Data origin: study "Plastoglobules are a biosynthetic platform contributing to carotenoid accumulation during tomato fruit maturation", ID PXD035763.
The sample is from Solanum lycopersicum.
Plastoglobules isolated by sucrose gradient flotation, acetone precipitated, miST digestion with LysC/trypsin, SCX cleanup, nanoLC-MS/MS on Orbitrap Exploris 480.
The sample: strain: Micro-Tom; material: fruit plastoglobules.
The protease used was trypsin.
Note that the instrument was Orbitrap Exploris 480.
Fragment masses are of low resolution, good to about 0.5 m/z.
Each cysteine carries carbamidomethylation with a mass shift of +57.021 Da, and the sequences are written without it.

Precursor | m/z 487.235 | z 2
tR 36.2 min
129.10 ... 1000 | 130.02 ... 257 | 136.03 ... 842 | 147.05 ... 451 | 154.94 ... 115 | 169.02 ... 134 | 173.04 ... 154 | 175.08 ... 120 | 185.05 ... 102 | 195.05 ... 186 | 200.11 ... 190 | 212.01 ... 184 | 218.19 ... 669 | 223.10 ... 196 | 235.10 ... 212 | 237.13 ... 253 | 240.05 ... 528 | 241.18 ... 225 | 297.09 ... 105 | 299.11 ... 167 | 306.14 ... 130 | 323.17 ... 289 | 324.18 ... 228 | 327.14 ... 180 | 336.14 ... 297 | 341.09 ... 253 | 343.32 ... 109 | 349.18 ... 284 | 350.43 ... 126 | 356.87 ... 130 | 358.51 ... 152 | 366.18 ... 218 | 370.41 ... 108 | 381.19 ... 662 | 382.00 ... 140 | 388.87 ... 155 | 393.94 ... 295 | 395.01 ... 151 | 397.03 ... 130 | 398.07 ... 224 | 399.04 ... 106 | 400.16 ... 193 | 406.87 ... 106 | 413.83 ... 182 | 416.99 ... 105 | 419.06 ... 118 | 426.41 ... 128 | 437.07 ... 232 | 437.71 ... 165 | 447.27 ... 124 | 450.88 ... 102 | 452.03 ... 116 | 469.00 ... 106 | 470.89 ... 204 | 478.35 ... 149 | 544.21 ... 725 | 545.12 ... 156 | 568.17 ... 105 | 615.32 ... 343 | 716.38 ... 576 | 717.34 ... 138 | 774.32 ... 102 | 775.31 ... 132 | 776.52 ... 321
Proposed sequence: EQTAYYAK, probability 0.99
Mods: none | Chemical formula: C44H64N10O15 | Bonds covered: 6 of 7 | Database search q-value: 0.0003 | Organism: Solanum lycopersicum | Precursor neutral mass: 972.455 Da | Stretches of unproven order: E1-Q2
Ion assignments:
129.10 ... 1000 [y(1)-18] | 130.02 ... 257 [?] | 136.03 ... 842 [immonium Y] | 147.05 ... 451 [y(1)] | 154.94 ... 115 [?] | 169.02 ... 134 [?] | 173.04 ... 154 [?] | 175.08 ... 120 [?] | 185.05 ... 102 [?] | 195.05 ... 186 [?] | 200.11 ... 190 [y(2)-18] | 212.01 ... 184 [?] | 218.19 ... 669 [y(2)] | 223.10 ... 196 [?] | 235.10 ... 212 [?] | 237.13 ... 253 [?] | 240.05 ... 528 [b(2)-18] | 241.18 ... 225 [?] | 297.09 ... 105 [?] | 299.11 ... 167 [?] | 306.14 ... 130 [?] | 323.17 ... 289 [?] | 324.18 ... 228 [?] | 327.14 ... 180 [?] | 336.14 ... 297 [?] | 341.09 ... 253 [b(3)-18] | 343.32 ... 109 [?] | 349.18 ... 284 [?] | 350.43 ... 126 [?] | 356.87 ... 130 [?] | 358.51 ... 152 [?] | 366.18 ... 218 [?] | 370.41 ... 108 [?] | 381.19 ... 662 [y(3)] | 382.00 ... 140 [y(3) iso1] | 388.87 ... 155 [?] | 393.94 ... 295 [?] | 395.01 ... 151 [?] | 397.03 ... 130 [?] | 398.07 ... 224 [?] | 399.04 ... 106 [?] | 400.16 ... 193 [?] | 406.87 ... 106 [?] | 413.83 ... 182 [?] | 416.99 ... 105 [?] | 419.06 ... 118 [?] | 426.41 ... 128 [?] | 437.07 ... 232 [?] | 437.71 ... 165 [?] | 447.27 ... 124 [?] | 450.88 ... 102 [?] | 452.03 ... 116 [?] | 469.00 ... 106 [?] | 470.89 ... 204 [?] | 478.35 ... 149 [prec-18^2] | 544.21 ... 725 [y(4)] | 545.12 ... 156 [y(4) iso1] | 568.17 ... 105 [?] | 615.32 ... 343 [y(5)] | 716.38 ... 576 [y(6)] | 717.34 ... 138 [y(6) iso1] | 774.32 ... 102 [?] | 775.31 ... 132 [?] | 776.52 ... 321 [?]